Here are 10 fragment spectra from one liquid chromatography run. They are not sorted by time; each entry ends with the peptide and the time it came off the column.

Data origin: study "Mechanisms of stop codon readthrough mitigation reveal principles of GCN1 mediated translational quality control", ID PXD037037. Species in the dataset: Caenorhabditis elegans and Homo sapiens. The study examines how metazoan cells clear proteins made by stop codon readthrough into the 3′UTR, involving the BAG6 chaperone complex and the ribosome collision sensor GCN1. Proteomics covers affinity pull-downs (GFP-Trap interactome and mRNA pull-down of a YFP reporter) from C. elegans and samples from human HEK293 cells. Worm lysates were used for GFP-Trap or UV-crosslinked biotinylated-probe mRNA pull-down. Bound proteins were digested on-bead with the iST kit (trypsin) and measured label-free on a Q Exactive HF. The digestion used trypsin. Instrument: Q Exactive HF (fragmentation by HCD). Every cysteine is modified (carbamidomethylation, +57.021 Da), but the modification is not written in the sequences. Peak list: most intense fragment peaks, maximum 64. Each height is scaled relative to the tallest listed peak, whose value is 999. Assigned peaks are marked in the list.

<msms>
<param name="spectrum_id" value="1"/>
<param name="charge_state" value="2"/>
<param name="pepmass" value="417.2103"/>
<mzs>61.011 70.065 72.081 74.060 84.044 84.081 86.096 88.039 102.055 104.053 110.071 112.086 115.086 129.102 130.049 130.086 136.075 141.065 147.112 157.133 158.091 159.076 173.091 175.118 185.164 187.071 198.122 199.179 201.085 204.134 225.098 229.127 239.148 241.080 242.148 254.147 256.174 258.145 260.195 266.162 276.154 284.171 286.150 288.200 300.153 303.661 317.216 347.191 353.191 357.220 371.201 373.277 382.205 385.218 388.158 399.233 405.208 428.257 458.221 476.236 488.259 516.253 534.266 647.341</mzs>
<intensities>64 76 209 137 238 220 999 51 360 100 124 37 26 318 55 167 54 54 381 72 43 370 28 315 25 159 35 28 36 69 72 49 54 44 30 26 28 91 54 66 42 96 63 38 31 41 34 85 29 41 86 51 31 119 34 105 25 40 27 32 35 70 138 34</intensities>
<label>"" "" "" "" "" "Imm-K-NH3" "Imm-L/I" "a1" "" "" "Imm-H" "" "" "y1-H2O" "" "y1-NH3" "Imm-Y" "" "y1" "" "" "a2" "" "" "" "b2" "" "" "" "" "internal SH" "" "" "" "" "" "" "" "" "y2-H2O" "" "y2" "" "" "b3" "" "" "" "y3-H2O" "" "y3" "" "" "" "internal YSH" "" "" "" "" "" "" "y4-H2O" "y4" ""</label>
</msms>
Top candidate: DAIYSHK - 98%
RT (min): 11.6

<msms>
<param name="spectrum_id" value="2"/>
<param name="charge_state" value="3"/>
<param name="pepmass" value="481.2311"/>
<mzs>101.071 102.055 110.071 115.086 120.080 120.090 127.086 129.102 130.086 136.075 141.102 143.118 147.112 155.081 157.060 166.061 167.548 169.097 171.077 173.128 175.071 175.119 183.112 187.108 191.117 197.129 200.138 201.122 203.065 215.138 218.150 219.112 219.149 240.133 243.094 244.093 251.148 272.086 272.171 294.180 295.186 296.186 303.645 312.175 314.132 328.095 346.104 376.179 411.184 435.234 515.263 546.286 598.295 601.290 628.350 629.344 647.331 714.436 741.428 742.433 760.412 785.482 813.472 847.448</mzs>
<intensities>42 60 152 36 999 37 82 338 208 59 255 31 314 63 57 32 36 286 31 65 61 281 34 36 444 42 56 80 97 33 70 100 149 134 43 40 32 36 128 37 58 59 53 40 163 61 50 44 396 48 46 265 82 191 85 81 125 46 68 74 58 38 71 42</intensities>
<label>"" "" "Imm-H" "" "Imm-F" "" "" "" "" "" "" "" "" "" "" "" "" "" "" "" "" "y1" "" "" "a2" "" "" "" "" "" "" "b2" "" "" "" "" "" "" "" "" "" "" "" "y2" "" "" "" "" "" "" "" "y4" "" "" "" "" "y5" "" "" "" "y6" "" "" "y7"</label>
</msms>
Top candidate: AFSDSSSLTPHHR - 99%
RT (min): 22.3

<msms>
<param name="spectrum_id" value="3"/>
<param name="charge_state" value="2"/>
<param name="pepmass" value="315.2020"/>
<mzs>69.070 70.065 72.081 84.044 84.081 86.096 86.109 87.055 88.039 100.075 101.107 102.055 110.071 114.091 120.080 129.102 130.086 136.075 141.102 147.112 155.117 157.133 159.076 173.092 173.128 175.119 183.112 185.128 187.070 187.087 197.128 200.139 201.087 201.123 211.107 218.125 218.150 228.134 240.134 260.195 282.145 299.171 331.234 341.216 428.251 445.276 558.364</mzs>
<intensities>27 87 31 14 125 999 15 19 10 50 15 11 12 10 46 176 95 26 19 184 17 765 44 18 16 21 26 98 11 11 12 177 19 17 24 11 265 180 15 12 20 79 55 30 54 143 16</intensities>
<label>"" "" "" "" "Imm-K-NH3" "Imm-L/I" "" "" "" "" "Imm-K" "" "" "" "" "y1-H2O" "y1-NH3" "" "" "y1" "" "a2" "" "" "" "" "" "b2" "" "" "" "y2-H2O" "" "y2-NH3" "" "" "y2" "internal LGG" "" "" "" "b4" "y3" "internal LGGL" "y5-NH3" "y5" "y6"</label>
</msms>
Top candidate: ALGGLAK - 98%
RT (min): 21.7

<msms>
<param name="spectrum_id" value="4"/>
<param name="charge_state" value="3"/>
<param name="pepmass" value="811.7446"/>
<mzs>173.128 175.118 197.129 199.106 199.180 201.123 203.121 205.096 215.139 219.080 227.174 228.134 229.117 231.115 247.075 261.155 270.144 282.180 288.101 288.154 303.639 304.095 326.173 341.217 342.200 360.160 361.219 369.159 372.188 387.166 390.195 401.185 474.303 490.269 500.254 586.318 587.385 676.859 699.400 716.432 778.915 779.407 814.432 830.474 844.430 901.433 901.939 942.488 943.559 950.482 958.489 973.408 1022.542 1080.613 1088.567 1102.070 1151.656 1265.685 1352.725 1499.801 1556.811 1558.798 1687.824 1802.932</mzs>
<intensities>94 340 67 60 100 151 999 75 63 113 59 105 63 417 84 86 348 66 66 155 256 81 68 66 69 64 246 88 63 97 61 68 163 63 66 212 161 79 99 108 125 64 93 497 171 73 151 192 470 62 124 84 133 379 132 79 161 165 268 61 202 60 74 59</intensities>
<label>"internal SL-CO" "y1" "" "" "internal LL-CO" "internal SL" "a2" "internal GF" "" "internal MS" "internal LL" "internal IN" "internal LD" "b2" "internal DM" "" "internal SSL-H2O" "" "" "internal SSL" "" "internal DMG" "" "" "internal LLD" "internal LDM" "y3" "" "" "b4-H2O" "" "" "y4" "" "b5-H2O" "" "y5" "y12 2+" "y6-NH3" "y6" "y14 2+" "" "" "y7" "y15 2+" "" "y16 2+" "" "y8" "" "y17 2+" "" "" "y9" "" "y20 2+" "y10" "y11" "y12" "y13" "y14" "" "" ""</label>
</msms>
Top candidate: VMSSLLDMGFSNAHINELLSVR - 99%
RT (min): 120.5

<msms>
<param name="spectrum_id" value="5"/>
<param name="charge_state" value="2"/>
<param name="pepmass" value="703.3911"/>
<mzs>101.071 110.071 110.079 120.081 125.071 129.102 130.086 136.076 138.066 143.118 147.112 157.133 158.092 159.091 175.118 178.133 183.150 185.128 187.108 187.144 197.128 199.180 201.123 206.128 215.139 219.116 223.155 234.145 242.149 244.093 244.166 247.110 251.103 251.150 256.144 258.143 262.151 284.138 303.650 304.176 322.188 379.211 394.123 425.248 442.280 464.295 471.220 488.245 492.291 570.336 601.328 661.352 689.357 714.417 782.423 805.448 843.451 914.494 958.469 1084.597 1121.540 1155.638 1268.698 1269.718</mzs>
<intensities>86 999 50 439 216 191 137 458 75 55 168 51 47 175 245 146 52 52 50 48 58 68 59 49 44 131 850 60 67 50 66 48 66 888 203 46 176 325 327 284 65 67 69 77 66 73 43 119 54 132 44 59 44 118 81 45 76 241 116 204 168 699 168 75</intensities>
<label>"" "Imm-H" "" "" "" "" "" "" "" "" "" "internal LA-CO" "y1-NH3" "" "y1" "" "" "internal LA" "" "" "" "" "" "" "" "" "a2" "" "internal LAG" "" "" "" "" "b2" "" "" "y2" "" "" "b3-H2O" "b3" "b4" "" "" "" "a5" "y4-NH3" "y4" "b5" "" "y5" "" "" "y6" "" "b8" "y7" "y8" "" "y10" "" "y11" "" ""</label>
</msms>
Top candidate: HLAGLAELLPESR - 99%
RT (min): 79.8

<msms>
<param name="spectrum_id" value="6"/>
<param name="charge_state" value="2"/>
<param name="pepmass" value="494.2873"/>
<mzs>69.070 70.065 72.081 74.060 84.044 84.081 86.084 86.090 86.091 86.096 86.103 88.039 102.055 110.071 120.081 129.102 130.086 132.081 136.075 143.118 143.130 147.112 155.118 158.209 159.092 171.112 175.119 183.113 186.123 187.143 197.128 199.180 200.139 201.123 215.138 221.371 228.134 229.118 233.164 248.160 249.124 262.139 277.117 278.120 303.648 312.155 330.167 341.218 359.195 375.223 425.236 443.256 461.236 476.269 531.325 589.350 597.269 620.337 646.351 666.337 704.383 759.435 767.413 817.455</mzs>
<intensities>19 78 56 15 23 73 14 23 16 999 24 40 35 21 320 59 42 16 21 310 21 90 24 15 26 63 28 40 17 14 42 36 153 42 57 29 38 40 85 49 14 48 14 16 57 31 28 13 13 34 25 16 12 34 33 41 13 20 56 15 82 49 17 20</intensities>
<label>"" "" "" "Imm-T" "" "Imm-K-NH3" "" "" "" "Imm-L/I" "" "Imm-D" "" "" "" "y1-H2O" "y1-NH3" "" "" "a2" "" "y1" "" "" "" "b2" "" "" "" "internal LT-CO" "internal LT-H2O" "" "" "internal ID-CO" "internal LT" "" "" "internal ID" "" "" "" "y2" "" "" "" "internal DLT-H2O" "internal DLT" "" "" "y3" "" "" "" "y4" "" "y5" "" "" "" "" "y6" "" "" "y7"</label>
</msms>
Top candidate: GLIDLTLDK - 99%
RT (min): 83.4

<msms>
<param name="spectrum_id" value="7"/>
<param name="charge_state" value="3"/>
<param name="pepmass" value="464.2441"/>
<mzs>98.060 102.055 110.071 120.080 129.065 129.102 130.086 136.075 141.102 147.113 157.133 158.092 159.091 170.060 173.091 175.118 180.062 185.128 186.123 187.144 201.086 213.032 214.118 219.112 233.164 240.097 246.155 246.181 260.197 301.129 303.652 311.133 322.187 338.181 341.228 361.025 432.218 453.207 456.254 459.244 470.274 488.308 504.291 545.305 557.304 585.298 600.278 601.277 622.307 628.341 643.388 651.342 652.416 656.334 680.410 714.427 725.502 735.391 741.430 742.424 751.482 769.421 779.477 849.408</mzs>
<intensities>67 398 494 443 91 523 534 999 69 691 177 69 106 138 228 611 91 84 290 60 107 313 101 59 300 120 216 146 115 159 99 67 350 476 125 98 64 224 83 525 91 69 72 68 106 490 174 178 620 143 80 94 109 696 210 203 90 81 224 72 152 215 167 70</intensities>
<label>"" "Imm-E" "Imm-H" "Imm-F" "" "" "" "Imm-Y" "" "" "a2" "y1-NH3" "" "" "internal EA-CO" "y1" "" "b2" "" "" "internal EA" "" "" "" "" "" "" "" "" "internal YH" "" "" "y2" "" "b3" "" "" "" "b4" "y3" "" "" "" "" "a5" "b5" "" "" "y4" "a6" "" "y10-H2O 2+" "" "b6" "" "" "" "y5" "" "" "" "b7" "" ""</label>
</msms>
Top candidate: AIRDEAIYHFR - 99%
RT (min): 41.6

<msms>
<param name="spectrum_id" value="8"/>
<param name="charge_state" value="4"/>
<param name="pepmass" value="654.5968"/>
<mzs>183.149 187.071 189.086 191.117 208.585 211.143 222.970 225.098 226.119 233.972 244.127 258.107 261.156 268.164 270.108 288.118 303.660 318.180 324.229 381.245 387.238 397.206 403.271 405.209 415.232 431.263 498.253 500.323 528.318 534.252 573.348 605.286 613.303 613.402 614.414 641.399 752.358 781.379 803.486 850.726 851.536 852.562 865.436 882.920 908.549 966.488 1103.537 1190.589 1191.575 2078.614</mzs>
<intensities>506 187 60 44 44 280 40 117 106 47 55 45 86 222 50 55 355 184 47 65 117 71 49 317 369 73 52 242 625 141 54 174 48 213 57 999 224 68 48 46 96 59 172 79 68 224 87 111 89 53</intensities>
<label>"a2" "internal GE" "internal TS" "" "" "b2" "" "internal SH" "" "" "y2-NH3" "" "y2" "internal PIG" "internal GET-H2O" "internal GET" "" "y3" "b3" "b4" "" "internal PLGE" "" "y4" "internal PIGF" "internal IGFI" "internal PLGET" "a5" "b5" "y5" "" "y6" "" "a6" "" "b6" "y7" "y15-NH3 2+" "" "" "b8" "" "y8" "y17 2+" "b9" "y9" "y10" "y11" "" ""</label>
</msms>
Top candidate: IPIGFIPLGETSSLSHTLFAESGNK - 99%
RT (min): 120.0

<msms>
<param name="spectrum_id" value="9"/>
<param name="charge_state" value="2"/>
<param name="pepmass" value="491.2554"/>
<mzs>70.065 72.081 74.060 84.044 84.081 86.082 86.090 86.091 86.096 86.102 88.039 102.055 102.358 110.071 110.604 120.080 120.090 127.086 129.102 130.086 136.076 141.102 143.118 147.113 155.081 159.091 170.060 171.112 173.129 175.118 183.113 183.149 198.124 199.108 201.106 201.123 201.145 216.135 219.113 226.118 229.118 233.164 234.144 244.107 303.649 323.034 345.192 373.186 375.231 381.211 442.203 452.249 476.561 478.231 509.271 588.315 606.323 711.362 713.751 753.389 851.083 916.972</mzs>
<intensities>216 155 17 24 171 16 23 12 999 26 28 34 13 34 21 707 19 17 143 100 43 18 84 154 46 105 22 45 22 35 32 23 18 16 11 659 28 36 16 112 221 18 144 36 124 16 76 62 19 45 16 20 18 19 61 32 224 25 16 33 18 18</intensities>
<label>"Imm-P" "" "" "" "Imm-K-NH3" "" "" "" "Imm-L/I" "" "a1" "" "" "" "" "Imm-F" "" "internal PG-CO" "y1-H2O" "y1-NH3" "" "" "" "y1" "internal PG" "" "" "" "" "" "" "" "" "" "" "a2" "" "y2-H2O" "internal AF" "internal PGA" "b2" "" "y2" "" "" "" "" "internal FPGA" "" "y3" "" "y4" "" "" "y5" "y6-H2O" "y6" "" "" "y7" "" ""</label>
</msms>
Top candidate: DLFPGAFSK - 99%
RT (min): 77.8

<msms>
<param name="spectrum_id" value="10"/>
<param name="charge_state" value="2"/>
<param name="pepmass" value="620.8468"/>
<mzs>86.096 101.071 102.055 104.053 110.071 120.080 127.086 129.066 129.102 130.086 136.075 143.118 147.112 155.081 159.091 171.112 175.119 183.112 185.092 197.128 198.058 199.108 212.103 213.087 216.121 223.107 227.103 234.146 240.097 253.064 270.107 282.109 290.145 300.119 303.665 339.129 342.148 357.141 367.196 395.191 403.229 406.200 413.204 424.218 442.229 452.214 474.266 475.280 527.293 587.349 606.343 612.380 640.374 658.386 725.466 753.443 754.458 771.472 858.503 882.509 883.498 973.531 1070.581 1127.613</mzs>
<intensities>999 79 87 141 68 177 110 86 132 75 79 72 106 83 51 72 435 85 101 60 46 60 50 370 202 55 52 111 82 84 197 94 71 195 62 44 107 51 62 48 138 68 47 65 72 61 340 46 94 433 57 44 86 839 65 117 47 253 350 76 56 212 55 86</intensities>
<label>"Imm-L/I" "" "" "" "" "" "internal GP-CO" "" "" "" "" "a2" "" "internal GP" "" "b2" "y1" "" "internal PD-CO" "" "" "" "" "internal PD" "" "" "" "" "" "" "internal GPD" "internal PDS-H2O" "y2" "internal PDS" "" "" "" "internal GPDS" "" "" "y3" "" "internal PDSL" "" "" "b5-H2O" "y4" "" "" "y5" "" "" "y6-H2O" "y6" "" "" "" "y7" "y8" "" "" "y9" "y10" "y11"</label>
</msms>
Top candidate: LGPDSLALALDR - 99%
RT (min): 90.1